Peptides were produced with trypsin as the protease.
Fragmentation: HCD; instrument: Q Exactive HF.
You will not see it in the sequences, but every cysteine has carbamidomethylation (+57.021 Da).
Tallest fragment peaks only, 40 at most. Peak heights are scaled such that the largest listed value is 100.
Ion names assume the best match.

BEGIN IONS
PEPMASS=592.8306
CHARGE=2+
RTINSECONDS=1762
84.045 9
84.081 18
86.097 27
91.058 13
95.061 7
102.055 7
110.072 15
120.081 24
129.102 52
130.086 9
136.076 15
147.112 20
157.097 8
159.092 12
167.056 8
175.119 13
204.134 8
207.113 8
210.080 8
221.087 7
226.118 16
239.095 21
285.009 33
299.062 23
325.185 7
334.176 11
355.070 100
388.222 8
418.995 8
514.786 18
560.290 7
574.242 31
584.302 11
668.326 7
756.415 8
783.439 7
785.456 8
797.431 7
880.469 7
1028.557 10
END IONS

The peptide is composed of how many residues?
Its length is 11 residues.

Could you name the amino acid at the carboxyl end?
Lysine (K).

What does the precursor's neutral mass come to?
Evaluating 2 × (m/z − 1.00728) gives 1183.647 Da.

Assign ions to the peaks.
[(84.045, "imm(Q-NH3)"), (84.081, "imm(K-NH3)"), (86.097, "imm(L/I)"), (129.102, "a2"), (130.086, "y1-NH3"), (147.112, "y1"), (157.097, "b2"), (159.092, "imm(W)"), (204.134, "y2"), (388.222, "y4"), (514.786, "y9++"), (785.456, "y7"), (797.431, "b7"), (1028.557, "y9")]

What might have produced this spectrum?
GVGWIRQPSGK
Estimated confidence: confident

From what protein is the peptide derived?
Fab4201 heavy chain (A0A0M3KL48), residues 35 to 45 (other genes whose proteins hold it: 3).